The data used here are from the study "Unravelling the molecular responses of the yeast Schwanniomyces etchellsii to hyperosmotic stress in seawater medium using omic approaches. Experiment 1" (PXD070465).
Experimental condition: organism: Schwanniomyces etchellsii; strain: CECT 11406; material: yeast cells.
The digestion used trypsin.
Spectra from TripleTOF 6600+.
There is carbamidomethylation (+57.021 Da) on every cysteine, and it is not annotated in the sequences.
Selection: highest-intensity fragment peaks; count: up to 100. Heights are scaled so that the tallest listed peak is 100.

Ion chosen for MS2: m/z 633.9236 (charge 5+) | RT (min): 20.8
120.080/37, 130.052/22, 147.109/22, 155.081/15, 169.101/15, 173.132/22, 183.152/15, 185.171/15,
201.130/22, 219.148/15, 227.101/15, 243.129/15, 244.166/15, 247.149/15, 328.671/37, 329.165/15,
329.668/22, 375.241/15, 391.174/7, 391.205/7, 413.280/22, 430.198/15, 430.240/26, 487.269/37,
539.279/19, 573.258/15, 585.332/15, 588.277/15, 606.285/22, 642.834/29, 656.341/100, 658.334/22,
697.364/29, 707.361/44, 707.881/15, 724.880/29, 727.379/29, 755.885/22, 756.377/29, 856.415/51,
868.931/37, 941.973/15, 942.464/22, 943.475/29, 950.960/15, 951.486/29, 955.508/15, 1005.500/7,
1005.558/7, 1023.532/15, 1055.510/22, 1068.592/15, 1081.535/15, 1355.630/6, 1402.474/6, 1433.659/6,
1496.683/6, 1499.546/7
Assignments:
120.080 imm. F
328.671 y_6^2+
430.240 y_4
539.279 int. PIEQA
606.285 b_11^2+
656.341 y_6
727.379 y_7
755.885 b_14^2+
868.931 b_17-17^2+
941.973 b_18-18^2+
942.464 b_18-17^2+
950.960 b_18^2+
1055.510 y_10
Ranked matches: {"TKASEATQHEQISVAATFPIEQAAPESAPR": "60%"}
Neutral mass: 3164.582 Da